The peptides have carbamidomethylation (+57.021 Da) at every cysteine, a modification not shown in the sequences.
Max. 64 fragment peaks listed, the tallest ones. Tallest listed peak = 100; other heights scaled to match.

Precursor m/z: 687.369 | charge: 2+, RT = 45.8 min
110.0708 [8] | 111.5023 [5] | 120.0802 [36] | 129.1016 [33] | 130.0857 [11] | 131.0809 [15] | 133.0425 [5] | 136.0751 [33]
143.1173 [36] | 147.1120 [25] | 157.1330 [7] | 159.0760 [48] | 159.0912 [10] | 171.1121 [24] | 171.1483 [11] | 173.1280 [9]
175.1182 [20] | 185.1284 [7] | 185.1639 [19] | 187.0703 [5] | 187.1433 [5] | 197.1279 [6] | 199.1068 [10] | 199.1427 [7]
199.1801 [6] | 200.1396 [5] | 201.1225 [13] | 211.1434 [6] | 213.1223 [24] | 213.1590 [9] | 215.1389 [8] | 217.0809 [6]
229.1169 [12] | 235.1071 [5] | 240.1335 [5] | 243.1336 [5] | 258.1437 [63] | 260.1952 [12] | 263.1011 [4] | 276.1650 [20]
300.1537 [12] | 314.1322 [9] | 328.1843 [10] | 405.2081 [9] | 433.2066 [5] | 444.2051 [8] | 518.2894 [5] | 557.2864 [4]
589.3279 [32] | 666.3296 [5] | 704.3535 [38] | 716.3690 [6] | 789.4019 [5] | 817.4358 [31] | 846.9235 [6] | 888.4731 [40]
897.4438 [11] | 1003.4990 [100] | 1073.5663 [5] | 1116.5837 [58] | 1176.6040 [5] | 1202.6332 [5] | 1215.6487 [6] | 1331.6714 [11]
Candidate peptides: {"SAVIDAIDAIETR": "firm"}
Mods: none | Monoisotopic mass: 1372.7198 Da | Intensity explained: 65% | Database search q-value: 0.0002 | Residues the ladder does not order: S1-A2
Interpreted peaks:
110.0708 [8] ? | 111.5023 [5] ? | 120.0802 [36] ? | 129.1016 [33] ? | 130.0857 [11] ? | 131.0809 [15] a2 | 133.0425 [5] ? | 136.0751 [33] ?
143.1173 [36] int AV-CO | 147.1120 [25] ? | 157.1330 [7] int AI-CO | 159.0760 [48] b2 | 159.0912 [10] ? | 171.1121 [24] int AV | 171.1483 [11] ? | 173.1280 [9] ?
175.1182 [20] y1 | 185.1284 [7] int AI | 185.1639 [19] int VI-CO | 187.0703 [5] int DA | 187.1433 [5] ? | 197.1279 [6] ? | 199.1068 [10] ? | 199.1427 [7] ?
199.1801 [6] ? | 200.1396 [5] ? | 201.1225 [13] int ID-CO | 211.1434 [6] ? | 213.1223 [24] ? | 213.1590 [9] int VI | 215.1389 [8] int IE-CO | 217.0809 [6] ?
229.1169 [12] int ID | 235.1071 [5] ? | 240.1335 [5] b3-H2O | 243.1336 [5] int IE | 258.1437 [63] b3 | 260.1952 [12] ? | 263.1011 [4] ? | 276.1650 [20] y2
300.1537 [12] int IDA | 314.1322 [9] ? | 328.1843 [10] int VID | 405.2081 [9] y3 | 433.2066 [5] ? | 444.2051 [8] ? | 518.2894 [5] y4 | 557.2864 [4] b6
589.3279 [32] y5 | 666.3296 [5] ? | 704.3535 [38] y6 | 716.3690 [6] ? | 789.4019 [5] ? | 817.4358 [31] y7 | 846.9235 [6] ? | 888.4731 [40] y8
897.4438 [11] ? | 1003.4990 [100] y9 | 1073.5663 [5] ? | 1116.5837 [58] y10 | 1176.6040 [5] ? | 1202.6332 [5] ? | 1215.6487 [6] y11 | 1331.6714 [11] ?

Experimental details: Ex vivo fecal microbiota cultured with drugs; proteins trypsin-digested; label-free nanoLC-MS/MS on C18 tip column, 1 h gradient, Orbitrap Exploris 480, DDA top-15 HCD. Conditions of this sample: organism: human gut metagenome; material: feces (ex vivo cultured gut microbiota). The enzyme used for digestion was trypsin. Fragment spectra were generated by HCD and measured on Orbitrap Exploris 480.